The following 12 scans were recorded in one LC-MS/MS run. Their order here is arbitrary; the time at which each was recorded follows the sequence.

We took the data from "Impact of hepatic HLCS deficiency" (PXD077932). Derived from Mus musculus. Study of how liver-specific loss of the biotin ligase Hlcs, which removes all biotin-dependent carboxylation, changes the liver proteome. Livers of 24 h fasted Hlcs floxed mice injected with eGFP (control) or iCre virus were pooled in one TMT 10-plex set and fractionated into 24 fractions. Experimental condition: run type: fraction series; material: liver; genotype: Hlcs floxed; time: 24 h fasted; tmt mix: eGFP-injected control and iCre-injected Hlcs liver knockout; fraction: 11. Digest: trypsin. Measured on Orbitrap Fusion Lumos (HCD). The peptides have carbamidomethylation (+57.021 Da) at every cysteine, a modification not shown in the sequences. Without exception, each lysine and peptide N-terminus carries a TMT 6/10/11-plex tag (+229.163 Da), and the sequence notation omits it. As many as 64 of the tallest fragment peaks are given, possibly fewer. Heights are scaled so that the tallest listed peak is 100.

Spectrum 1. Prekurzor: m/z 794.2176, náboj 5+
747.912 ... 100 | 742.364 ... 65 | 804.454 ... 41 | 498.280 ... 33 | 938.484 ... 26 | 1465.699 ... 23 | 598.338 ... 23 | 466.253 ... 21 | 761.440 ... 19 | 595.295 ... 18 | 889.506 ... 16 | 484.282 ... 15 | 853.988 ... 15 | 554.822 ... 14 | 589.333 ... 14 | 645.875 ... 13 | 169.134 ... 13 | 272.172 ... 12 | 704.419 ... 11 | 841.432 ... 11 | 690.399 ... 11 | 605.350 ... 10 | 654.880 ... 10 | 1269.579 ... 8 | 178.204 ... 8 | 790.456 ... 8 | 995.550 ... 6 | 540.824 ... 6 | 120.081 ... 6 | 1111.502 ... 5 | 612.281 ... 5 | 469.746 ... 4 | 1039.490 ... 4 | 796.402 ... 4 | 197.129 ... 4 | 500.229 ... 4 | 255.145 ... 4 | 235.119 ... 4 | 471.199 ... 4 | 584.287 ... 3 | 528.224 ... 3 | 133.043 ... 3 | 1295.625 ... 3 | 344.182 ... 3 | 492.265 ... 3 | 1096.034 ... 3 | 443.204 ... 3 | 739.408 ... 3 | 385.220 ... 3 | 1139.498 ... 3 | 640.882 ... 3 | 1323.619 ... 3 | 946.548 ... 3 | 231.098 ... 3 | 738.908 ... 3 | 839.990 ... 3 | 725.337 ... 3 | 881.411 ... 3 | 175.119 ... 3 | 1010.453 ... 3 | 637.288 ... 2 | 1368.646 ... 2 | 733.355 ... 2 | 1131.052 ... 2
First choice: DFLVGPHISLADLVAITELMHPVGGGCPVFEGHPR
Assignment confidence: 99%
Other candidates: none
Annotation: 747.91: b_12++; 742.36: y_6; 804.45: b_13++; 498.28: b_7++; 938.48: y_8; 1465.70: y_14; 598.34: b_9++; 466.25: y_4; 761.44: b_5; 595.30: y_5; 889.51: b_15++; 853.99: b_14++; 554.82: b_8++; 589.33: b_9-H2O++; 645.88: b_10-H2O++; 169.13: internal PV-CO; 272.17: y_2; 704.42: b_4; 841.43: y_7; 690.40: b_11++; 605.35: b_3; 654.88: b_10++; 1269.58: y_12; 995.55: b_7; 120.08: Imm-F; 469.75: y_8++; 197.13: internal PV; 255.15: y_2-NH3; 235.12: internal PH; 471.20: internal FEGH; 528.22: internal PVGGGC; 133.04: Imm-C(cam); 344.18: internal ITE; 492.27: b_2; 739.41: b_12-H2O++ iso1; 231.10: internal TE; 738.91: b_12-H2O++; 725.34: y_6-NH3; 175.12: y_1; 1368.65: y_13; 733.36: y_14++; 1131.05: y_21++
RT (min): 80.3

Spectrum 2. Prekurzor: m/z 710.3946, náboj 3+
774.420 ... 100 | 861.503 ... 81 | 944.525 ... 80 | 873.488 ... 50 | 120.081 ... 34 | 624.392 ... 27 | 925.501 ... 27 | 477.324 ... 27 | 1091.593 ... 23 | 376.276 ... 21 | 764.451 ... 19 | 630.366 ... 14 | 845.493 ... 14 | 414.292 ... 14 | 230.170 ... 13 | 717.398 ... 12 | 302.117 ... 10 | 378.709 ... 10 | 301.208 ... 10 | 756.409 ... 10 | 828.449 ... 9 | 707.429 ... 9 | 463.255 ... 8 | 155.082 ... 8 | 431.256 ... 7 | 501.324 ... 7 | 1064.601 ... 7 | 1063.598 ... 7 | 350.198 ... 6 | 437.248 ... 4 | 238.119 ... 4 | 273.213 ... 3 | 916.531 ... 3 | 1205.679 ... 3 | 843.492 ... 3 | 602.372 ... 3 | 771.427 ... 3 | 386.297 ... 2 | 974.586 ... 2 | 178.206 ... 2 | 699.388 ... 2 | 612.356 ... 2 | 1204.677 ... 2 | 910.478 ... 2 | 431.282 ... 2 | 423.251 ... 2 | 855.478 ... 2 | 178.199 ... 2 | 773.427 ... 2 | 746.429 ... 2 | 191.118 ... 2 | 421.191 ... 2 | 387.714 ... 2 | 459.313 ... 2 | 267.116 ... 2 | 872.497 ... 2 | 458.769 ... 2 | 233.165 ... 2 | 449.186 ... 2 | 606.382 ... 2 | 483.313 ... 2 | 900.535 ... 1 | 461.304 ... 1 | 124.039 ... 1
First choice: AISESGVAFIPGM(ox)FTK
Assignment confidence: 99%
Other candidates: none
Annotation: 774.42: b_6; 861.50: y_6-CH4SO; 944.53: b_8; 873.49: b_7; 120.08: Imm-F; 624.39: y_3; 925.50: y_6; 477.32: y_2; 1091.59: b_9; 376.28: y_1; 764.45: y_5-CH4SO; 630.37: b_4; 845.49: a_7; 414.29: b_2; 230.17: tag ion; 717.40: b_5; 302.12: internal PGM(ox); 301.21: b_1; 756.41: b_6-H2O; 828.45: y_5; 707.43: y_4-CH4SO; 463.26: y_6++; 155.08: internal PG; 431.26: y_6-CH4SO++; 501.32: b_3; 1064.60: a_9 iso1; 1063.60: a_9; 273.21: a_1; 916.53: a_8; 1205.68: b_10 iso1; 602.37: a_4; 771.43: y_4; 386.30: a_2; 974.59: y_7-CH4SO; 699.39: b_5-H2O; 612.36: b_4-H2O; 1204.68: b_10; 855.48: b_7-H2O; 746.43: a_6; 459.31: y_2-H2O; 449.19: internal PGM(ox)F; 606.38: y_3-H2O; 483.31: b_3-H2O
RT (min): 64.8

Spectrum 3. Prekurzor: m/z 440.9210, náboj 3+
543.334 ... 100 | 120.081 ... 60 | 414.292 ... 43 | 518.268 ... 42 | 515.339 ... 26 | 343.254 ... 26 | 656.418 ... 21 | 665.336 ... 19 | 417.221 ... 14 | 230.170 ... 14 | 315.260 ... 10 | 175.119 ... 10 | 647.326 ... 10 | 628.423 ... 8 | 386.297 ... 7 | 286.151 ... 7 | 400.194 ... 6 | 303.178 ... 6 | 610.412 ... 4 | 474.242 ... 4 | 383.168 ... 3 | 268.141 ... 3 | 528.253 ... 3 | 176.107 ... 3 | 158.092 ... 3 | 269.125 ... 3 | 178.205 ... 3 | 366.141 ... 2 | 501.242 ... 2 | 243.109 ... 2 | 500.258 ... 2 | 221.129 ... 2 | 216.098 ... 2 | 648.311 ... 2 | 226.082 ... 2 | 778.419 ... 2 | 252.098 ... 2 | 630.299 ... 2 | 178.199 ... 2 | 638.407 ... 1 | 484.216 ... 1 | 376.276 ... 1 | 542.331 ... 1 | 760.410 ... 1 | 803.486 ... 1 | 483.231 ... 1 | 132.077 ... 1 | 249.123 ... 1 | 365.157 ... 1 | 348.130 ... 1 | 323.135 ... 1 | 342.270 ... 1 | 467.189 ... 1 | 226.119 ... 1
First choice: LAELFTNQR
Assignment confidence: 99%
Other candidates: none
Annotation: 543.33: b_3; 120.08: Imm-F; 414.29: b_2; 518.27: y_4; 515.34: a_3; 343.25: b_1; 656.42: b_4; 665.34: y_5; 417.22: y_3; 230.17: tag ion; 315.26: a_1; 175.12: y_1; 647.33: y_5-H2O; 628.42: a_4; 386.30: a_2; 286.15: y_2-NH3; 400.19: y_3-NH3; 303.18: y_2; 158.09: y_1-NH3; 501.24: y_4-NH3; 243.11: internal NQ; 500.26: y_4-H2O; 221.13: internal FT-CO; 216.10: internal TN; 648.31: y_5-NH3; 778.42: y_6; 638.41: b_4-H2O; 760.41: y_6-H2O; 803.49: b_5; 249.12: internal FT
RT (min): 62.8

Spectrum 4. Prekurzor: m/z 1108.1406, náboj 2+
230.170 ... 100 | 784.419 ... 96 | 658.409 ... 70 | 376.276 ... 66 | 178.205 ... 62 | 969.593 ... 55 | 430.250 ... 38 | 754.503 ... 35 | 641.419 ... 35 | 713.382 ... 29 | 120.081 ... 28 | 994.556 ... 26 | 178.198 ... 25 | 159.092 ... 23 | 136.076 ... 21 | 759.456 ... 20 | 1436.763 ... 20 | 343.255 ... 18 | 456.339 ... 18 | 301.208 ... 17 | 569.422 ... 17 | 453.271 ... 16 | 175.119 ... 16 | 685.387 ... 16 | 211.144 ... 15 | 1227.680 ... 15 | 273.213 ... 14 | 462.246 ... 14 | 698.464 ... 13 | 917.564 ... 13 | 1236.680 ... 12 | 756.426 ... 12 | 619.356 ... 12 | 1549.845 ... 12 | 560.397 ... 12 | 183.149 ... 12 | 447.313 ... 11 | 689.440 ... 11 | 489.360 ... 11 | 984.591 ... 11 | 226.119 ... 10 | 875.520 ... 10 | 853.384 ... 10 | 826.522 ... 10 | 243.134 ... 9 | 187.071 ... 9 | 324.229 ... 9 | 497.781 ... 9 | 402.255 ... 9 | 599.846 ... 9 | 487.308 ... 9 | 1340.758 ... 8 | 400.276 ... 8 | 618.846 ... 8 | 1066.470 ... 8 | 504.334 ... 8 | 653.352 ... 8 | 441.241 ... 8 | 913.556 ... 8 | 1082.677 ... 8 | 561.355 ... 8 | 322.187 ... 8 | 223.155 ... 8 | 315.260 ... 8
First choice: LLLEQSANEIWEAIK
Assignment confidence: 99%
Other candidates: none
Annotation: 230.17: tag ion; 376.28: y_1; 159.09: Imm-W; 343.26: b_1; 456.34: b_2; 569.42: b_3; 1227.68: b_9; 698.46: b_4; 560.40: y_3; 689.44: y_4; 489.36: y_2; 984.59: b_7; 875.52: y_5; 826.52: b_5; 1340.76: b_10; 913.56: b_6; 315.26: a_1
RT (min): 81.1

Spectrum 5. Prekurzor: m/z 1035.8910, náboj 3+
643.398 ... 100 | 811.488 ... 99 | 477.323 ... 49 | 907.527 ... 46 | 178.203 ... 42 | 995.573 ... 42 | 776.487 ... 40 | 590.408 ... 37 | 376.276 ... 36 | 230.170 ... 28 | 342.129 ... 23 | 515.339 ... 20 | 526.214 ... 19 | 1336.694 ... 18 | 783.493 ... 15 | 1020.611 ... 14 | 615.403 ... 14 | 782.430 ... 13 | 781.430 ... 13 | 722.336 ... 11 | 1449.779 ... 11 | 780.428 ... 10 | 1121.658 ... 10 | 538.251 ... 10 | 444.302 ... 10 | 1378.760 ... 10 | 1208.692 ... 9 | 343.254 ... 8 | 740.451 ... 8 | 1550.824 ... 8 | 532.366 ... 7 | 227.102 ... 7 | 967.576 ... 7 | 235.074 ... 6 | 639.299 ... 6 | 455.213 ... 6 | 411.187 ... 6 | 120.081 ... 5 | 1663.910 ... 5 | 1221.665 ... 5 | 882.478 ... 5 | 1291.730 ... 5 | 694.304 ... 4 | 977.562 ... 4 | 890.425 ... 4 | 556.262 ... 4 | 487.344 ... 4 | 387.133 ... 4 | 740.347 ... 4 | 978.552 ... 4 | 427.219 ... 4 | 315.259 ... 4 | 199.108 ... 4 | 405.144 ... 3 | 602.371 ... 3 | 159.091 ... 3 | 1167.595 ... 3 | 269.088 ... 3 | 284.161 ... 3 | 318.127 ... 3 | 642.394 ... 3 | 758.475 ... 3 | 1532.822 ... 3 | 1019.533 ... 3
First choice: LTAQPAPSPEDLTLSM(ox)STIMWLTK
Assignment confidence: 99%
Other candidates: none
Annotation: 643.40: b_4; 811.49: b_6; 477.32: y_2; 907.53: y_5; 995.57: b_8; 776.49: y_4; 590.41: y_3; 376.28: y_1; 230.17: tag ion; 342.13: internal PED; 515.34: b_3; 526.21: internal PSPED; 1336.69: b_11; 783.49: a_6; 1020.61: y_6; 615.40: a_4; 1449.78: b_12; 1121.66: y_7; 444.30: b_2; 1378.76: y_10-CH4SO; 1208.69: y_8; 343.25: b_1; 740.45: b_5; 1550.82: b_13; 227.10: internal PE; 967.58: a_8; 235.07: internal SM(ox); 639.30: internal PSPEDL; 455.21: internal PEDL; 411.19: internal PSPE; 1663.91: b_14; 1221.67: b_10; 1291.73: y_9-CH4SO; 977.56: b_8-H2O; 556.26: internal PEDLT; 487.34: a_3; 978.55: b_8-NH3; 315.26: a_1; 199.11: internal PE-CO; 159.09: Imm-W; 318.13: internal MW; 758.48: y_4-H2O; 1532.82: b_13-H2O
RT (min): 76.4

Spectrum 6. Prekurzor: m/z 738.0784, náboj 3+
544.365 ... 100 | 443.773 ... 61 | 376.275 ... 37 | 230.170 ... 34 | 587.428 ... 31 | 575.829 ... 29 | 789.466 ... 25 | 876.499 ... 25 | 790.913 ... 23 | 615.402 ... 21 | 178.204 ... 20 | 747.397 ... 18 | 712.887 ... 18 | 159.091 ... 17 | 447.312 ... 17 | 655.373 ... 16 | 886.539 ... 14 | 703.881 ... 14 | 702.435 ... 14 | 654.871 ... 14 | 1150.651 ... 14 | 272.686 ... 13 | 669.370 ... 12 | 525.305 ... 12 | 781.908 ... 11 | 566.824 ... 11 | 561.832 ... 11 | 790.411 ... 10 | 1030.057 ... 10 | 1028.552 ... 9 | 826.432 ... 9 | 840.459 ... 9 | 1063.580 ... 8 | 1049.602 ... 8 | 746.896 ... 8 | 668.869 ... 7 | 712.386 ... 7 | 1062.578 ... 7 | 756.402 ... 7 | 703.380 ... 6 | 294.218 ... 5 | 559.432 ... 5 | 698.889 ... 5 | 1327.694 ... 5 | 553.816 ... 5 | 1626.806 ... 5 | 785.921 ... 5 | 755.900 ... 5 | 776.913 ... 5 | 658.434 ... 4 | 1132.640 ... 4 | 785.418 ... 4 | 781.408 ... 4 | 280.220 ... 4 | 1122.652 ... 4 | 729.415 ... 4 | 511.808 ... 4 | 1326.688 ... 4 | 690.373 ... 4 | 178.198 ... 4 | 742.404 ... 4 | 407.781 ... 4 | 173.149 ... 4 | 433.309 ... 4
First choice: KPSDYTWSSSAPAK
Assignment confidence: 99%
Other candidates: none
Annotation: 544.37: y_3; 443.77: b_4++; 376.28: y_1; 230.17: tag ion; 587.43: b_1; 575.83: b_6++; 789.47: y_6; 876.50: y_7; 615.40: y_4; 159.09: Imm-W; 447.31: y_2; 886.54: b_4; 702.44: y_5; 1150.65: b_6; 272.69: y_3++; 525.31: b_5++; 566.82: b_6-H2O++; 790.41: b_10-H2O++; 1063.58: y_8 iso1; 1049.60: b_5; 746.90: b_9-H2O++; 668.87: b_7++; 712.39: b_8++; 1062.58: y_8; 756.40: b_9++ iso1; 703.38: b_8-H2O++; 294.22: b_1++; 559.43: a_1; 1327.69: y_10 iso1; 755.90: b_9++; 1132.64: b_6-H2O; 1122.65: a_6; 1326.69: y_10
RT (min): 48.1

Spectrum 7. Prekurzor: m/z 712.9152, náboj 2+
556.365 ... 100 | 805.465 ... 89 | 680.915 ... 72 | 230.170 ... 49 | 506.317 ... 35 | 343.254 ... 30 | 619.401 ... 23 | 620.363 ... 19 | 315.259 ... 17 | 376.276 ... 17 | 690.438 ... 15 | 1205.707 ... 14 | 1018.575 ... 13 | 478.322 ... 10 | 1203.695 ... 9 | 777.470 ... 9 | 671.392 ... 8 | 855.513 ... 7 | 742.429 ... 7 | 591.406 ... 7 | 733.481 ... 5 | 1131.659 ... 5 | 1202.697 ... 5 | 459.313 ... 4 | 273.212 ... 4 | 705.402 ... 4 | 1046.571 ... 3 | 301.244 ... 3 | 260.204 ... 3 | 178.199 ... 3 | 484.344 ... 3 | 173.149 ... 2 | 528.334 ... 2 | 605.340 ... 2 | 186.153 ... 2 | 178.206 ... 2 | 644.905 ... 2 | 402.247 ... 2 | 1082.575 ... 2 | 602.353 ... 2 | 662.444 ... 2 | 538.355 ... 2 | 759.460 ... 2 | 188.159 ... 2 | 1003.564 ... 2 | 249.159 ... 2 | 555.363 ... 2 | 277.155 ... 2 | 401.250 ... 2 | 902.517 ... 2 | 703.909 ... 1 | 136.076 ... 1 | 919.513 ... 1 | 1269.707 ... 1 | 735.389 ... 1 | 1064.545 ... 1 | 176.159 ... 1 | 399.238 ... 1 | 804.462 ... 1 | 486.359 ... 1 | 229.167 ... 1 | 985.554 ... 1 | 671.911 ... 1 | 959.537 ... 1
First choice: LYLADPM(ox)K
Assignment confidence: 99%
Other candidates: none
Annotation: 556.37: y_3-CH4SO; 805.47: b_5; 680.92: precursor-CH4SO++; 230.17: tag ion; 506.32: b_2; 343.25: b_1; 619.40: b_3; 620.36: y_3; 315.26: a_1; 376.28: y_1; 690.44: b_4; 1018.58: y_7-CH4SO; 478.32: a_2; 777.47: a_5; 671.39: y_4-CH4SO; 855.51: y_6-CH4SO; 742.43: y_5-CH4SO; 591.41: a_3; 459.31: y_2-CH4SO; 1082.58: y_7; 602.35: y_3-H2O; 662.44: a_4; 249.16: internal YL-CO; 277.16: internal YL; 902.52: b_6; 703.91: precursor-H2O++; 136.08: Imm-Y; 919.51: y_6; 735.39: y_4; 985.55: b_7-CH4SO
RT (min): 56.0

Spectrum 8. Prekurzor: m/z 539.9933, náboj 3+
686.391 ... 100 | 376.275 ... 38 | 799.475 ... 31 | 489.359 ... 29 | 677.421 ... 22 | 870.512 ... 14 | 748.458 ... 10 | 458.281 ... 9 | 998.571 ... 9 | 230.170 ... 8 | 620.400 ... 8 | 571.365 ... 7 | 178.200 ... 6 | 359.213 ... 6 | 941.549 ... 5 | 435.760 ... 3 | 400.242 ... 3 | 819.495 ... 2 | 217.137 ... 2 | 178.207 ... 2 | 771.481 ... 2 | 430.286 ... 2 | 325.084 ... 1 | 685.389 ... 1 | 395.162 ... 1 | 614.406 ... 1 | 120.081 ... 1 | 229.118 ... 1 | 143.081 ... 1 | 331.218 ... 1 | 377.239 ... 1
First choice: EVLDIAAGMIK
Assignment confidence: 99%
Other candidates: none
Annotation: 686.39: b_4; 376.28: y_1; 799.48: b_5; 489.36: y_2; 677.42: y_4; 870.51: b_6; 748.46: y_5; 458.28: b_2; 998.57: b_8; 230.17: tag ion; 620.40: y_3; 571.37: b_3; 359.21: b_1; 941.55: b_7; 819.50: y_6; 771.48: a_5; 430.29: a_2; 229.12: internal LD; 143.08: internal AA; 331.22: a_1
RT (min): 71.0

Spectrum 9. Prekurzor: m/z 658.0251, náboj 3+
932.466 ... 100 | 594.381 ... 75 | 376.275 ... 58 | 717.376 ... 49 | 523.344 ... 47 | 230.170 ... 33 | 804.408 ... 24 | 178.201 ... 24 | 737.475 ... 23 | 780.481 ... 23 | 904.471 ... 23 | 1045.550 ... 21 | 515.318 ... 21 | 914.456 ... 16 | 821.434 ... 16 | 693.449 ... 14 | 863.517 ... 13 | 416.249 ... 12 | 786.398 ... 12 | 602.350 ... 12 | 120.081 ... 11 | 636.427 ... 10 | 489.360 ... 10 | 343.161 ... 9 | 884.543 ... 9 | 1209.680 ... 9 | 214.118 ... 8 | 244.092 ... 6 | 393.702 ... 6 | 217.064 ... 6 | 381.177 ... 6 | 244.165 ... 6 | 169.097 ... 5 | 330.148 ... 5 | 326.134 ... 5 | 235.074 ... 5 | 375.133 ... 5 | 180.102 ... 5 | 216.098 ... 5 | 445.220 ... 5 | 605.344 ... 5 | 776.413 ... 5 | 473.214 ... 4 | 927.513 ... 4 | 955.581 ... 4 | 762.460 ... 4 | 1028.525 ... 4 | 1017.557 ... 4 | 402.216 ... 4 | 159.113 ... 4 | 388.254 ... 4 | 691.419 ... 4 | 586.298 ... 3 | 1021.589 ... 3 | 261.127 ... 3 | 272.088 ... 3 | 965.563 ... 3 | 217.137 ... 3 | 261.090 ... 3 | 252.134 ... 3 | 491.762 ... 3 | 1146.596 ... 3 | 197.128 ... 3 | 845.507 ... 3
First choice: WVSDSQIM(ox)SVAFK
Assignment confidence: 99%
Other candidates: none
Annotation: 932.47: b_6; 594.38: y_3; 376.28: y_1; 717.38: b_4; 523.34: y_2; 230.17: tag ion; 804.41: b_5; 780.48: y_5; 904.47: a_6; 1045.55: b_7; 515.32: b_2; 914.46: b_6-H2O; 693.45: y_4; 863.52: y_6-CH4SO; 416.25: b_1; 786.40: b_5-H2O; 602.35: b_3; 120.08: Imm-F; 217.06: internal M(ox)S-H2O; 235.07: internal M(ox)S; 216.10: internal SQ; 776.41: a_5; 927.51: y_6; 1028.53: b_7-NH3; 1017.56: a_7; 388.25: a_1; 261.13: internal IM(ox)
RT (min): 64.1

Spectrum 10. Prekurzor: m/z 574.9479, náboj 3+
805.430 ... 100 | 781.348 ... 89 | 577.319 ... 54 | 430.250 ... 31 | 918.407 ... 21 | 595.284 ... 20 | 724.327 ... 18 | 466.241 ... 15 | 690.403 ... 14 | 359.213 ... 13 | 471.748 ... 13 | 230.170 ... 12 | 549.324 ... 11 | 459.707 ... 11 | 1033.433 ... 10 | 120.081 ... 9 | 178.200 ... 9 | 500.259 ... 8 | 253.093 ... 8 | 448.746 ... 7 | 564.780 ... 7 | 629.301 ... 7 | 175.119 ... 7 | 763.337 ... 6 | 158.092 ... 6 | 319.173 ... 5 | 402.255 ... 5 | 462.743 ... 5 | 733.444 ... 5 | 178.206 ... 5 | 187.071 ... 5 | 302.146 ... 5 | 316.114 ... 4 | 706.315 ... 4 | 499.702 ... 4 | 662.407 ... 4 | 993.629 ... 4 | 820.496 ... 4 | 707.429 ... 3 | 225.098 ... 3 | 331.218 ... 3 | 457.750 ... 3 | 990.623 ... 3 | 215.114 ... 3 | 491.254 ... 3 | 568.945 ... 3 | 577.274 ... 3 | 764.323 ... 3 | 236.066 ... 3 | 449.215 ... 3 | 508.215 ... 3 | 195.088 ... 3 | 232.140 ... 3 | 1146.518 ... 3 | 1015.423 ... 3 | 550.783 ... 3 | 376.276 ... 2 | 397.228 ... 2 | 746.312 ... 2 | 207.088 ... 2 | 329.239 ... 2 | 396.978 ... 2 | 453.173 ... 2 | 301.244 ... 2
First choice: EAFIDHGEEFSGR
Assignment confidence: 99%
Other candidates: none
Annotation: 805.43: b_5; 781.35: y_7; 577.32: b_3; 430.25: b_2; 918.41: y_8; 595.28: y_5; 724.33: y_6; 466.24: y_4; 690.40: b_4; 359.21: b_1; 471.75: b_6++; 230.17: tag ion; 549.32: a_3; 459.71: y_8++; 1033.43: y_9; 120.08: Imm-F; 500.26: b_7++; 253.09: internal DH; 564.78: b_8++; 629.30: b_9++; 175.12: y_1; 763.34: y_7-H2O; 158.09: y_1-NH3; 319.17: y_3; 402.26: a_2; 462.74: b_6-H2O++; 187.07: internal GE; 302.15: y_3-NH3; 316.11: internal GEE; 706.32: y_6-H2O; 662.41: a_4; 225.10: internal DH-CO; 331.22: a_1; 215.11: y_2-NH3; 491.25: b_7-H2O++; 568.95: precursor-H2O+++; 577.27: y_5-H2O; 764.32: y_7-NH3; 449.22: y_4-NH3; 508.22: y_9-H2O++; 195.09: internal HG; 232.14: y_2; 1146.52: y_10; 1015.42: y_9-H2O; 453.17: internal HGEE
RT (min): 48.4

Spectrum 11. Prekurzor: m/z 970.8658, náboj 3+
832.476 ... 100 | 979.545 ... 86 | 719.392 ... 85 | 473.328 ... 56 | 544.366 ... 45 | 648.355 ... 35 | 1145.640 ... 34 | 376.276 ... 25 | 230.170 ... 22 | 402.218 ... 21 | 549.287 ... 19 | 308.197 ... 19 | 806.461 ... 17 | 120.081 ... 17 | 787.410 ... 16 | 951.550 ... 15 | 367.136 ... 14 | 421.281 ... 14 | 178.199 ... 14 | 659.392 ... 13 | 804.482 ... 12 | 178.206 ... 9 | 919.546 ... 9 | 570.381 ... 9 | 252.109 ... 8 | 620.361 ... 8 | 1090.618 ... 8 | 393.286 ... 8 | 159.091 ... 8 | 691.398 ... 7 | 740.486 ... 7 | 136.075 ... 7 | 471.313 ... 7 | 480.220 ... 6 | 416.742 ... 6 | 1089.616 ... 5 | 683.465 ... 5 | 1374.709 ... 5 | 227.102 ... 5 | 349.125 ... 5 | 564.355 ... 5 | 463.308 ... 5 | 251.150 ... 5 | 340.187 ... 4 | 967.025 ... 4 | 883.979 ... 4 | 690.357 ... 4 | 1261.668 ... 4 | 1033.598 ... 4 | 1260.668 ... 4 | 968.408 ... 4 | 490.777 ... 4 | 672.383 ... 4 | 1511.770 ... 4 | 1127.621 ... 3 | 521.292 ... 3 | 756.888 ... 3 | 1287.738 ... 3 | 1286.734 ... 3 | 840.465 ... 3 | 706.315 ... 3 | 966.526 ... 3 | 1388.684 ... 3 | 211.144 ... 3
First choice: GDFVALFPPLIHNDPEIFDAPK
Assignment confidence: 99%
Other candidates: none
Annotation: 832.48: b_6; 979.55: b_7; 719.39: b_5; 473.33: y_2; 544.37: y_3; 648.36: b_4; 1145.64: y_8; 376.28: y_1; 230.17: tag ion; 402.22: b_2; 549.29: b_3; 308.20: internal PPL; 806.46: y_5; 120.08: Imm-F; 951.55: a_7; 367.14: internal HND; 421.28: internal PPLI; 659.39: y_4; 804.48: a_6; 919.55: y_6; 252.11: internal HN; 620.36: a_4; 691.40: a_5; 480.22: internal IHND; 1374.71: y_10; 227.10: internal PE; 251.15: internal IH; 340.19: internal PEI; 967.03: y_15++ iso1; 690.36: internal PLIHND; 1261.67: y_9 iso1; 1260.67: y_9; 672.38: internal PPLIHN; 1511.77: y_11; 1127.62: y_8-H2O; 521.29: a_3; 1287.74: b_10 iso1; 1286.73: b_10; 966.53: y_15++; 211.14: internal PL
Probable second peptide in the scan: GALVLGYEGWLAGYQM(ox)NFETSK (3+), giving 463.31: y_2; 471.31: b_3; 564.36: y_3; 570.38: b_4; 683.47: b_5; 740.49: b_6; 840.47: y_5; 1089.62: b_9
RT (min): 75.7

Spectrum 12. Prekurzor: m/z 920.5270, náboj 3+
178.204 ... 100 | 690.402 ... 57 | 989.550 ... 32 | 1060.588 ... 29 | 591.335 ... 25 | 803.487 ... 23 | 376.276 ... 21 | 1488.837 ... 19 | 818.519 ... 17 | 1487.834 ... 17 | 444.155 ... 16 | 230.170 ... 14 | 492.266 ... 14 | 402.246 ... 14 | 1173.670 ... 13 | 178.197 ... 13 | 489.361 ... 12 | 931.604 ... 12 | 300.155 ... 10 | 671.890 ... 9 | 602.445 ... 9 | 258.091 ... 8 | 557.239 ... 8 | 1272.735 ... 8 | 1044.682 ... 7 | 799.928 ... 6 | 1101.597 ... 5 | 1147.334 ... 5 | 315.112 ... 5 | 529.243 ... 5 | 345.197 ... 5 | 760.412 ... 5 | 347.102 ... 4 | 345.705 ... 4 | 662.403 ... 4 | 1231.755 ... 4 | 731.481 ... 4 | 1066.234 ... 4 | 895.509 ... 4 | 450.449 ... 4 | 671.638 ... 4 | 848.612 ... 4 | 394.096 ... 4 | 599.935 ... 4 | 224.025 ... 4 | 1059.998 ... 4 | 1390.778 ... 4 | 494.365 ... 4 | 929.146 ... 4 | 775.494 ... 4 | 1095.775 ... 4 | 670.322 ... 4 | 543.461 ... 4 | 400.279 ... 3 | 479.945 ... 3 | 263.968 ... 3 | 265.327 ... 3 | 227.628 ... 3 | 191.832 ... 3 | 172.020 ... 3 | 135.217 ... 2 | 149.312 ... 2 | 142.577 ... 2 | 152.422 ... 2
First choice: FDVVLADALVPCGELLSELLK
Assignment confidence: 99%
Other candidates: none
Annotation: 690.40: b_4; 989.55: b_7; 1060.59: b_8; 591.34: b_3; 803.49: b_5; 376.28: y_1; 1488.84: y_11 iso1; 818.52: y_5; 1487.83: y_11; 444.16: internal PCGE; 230.17: tag ion; 492.27: b_2; 1173.67: b_9; 489.36: y_2; 931.60: y_6; 300.16: internal LAD; 602.45: y_3; 258.09: internal PC; 557.24: internal PCGEL; 1272.74: b_10; 1044.68: y_7; 315.11: internal PCG; 347.10: internal CGE; 662.40: a_4; 731.48: y_4; 1390.78: y_10; 775.49: a_5; 670.32: internal PCGELL
RT (min): 82.0